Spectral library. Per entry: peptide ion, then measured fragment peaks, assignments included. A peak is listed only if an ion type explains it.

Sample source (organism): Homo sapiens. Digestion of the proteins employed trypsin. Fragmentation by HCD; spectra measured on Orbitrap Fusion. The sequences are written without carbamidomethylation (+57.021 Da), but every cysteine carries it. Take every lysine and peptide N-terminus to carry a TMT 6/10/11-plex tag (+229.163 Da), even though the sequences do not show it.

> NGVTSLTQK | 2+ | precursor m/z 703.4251
  m/z 230.170 intensité 100 whole tag
  m/z 344.213 intensité 25 b1
  m/z 376.275 intensité 47 y1
  m/z 401.234 intensité 28 b2
  m/z 472.307 intensité 25 a3
  m/z 500.303 intensité 47 b3
  m/z 504.335 intensité 24 y2
  m/z 601.351 intensité 22 b4
  m/z 605.382 intensité 39 y3
  m/z 688.381 intensité 21 b5
  m/z 694.421 intensité 47 parent-18(2+)
  m/z 694.915 intensité 75 parent-17(2+)
  m/z 718.467 intensité 17 y4
  m/z 773.470 intensité 8 a6
  m/z 801.467 intensité 21 b6
  m/z 805.500 intensité 32 y5
  m/z 902.511 intensité 20 b7
  m/z 906.547 intensité 55 y6
  m/z 1012.558 intensité 8 b8-18
  m/z 1030.575 intensité 17 b8
  m/z 1062.636 intensité 29 y8
Reliability: 99%

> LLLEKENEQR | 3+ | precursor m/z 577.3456
  m/z 175.119 intensité 43 y1
  m/z 230.170 intensité 63 whole tag
  m/z 303.177 intensité 84 y2
  m/z 343.254 intensité 21 b1
  m/z 456.338 intensité 24 b2
  m/z 516.786 intensité 18 y6(2+)
  m/z 528.365 intensité 19 b5(2+)
  m/z 546.263 intensité 13 y4
  m/z 569.421 intensité 14 b3
  m/z 571.341 intensité 20 parent-18(3+)
  m/z 592.887 intensité 30 b6(2+)
  m/z 637.851 intensité 14 y8(2+)
  m/z 649.909 intensité 26 b7(2+)
  m/z 694.391 intensité 37 y9(2+)
  m/z 698.464 intensité 11 b4
  m/z 714.431 intensité 100 b8(2+)
  m/z 778.453 intensité 35 b9(2+)
Reliability: 99%

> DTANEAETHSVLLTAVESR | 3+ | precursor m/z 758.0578
  m/z 102.055 intensité 10 E immonium
  m/z 110.071 intensité 62 H immonium
  m/z 175.119 intensité 10 y1
  m/z 230.170 intensité 11 whole tag
  m/z 239.114 intensité 8 internal TH
  m/z 262.151 intensité 32 y2
  m/z 517.282 intensité 13 b3
  m/z 561.299 intensité 11 y5
  m/z 590.776 intensité 13 b9-18(2+)
  m/z 599.781 intensité 28 b9(2+)
  m/z 606.341 intensité 13 y11(2+)
  m/z 631.325 intensité 22 b4
  m/z 634.291 intensité 48 b10-18(2+)
  m/z 643.297 intensité 48 b10(2+)
  m/z 662.348 intensité 42 y6
  m/z 683.826 intensité 35 b11-18(2+)
  m/z 692.832 intensité 17 b11(2+)
  m/z 749.374 intensité 25 b12(2+)
  m/z 752.056 intensité 18 parent-18(3+)
  m/z 760.368 intensité 43 b5
  m/z 775.432 intensité 54 y7
  m/z 831.405 intensité 32 b6
  m/z 888.516 intensité 70 y8
  m/z 960.448 intensité 61 b7
  m/z 987.583 intensité 55 y9
  m/z 1043.485 intensité 27 b8-18
  m/z 1061.495 intensité 63 b8
  m/z 1074.615 intensité 100 y10
  m/z 1211.675 intensité 21 y11
  m/z 1312.717 intensité 8 y12
Reliability: 99%

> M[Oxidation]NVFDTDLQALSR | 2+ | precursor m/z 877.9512
  m/z 175.119 intensité 5 y1
  m/z 230.170 intensité 11 whole tag
  m/z 526.317 intensité 3 b3-64
  m/z 687.416 intensité 14 y6
  m/z 788.415 intensité 8 b5-64
  m/z 845.952 intensité 100 parent-64(2+)
  m/z 903.490 intensité 10 y8
  m/z 1004.490 intensité 10 b7-64
  m/z 1018.513 intensité 2 y9
  m/z 1068.486 intensité 3 b7
  m/z 1165.586 intensité 5 y10
  m/z 1264.654 intensité 3 y11
  m/z 1378.699 intensité 5 y12
Reliability: 99%

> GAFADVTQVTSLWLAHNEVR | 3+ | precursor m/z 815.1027
  m/z 110.071 intensité 12 H immonium
  m/z 159.092 intensité 18 W immonium
  m/z 175.119 intensité 16 y1
  m/z 230.113 intensité 20 internal TQ
  m/z 230.170 intensité 27 whole tag
  m/z 274.187 intensité 15 y2
  m/z 517.272 intensité 15 y4
  m/z 576.334 intensité 14 b4
  m/z 612.833 intensité 10 y10(2+)
  m/z 654.331 intensité 23 y5
  m/z 691.362 intensité 100 b5
  m/z 712.881 intensité 14 y12(2+)
  m/z 725.369 intensité 52 y6
  m/z 790.430 intensité 76 b6
  m/z 838.453 intensité 56 y7
  m/z 873.468 intensité 17 b7-18
  m/z 891.479 intensité 37 b7
  m/z 1019.537 intensité 53 b8
  m/z 1024.532 intensité 78 y8
  m/z 1118.607 intensité 14 b9
  m/z 1137.620 intensité 20 y9
  m/z 1224.650 intensité 46 y10
  m/z 1288.676 intensité 11 b11-18
  m/z 1325.697 intensité 59 y11
  m/z 1424.763 intensité 20 y12
Reliability: 99%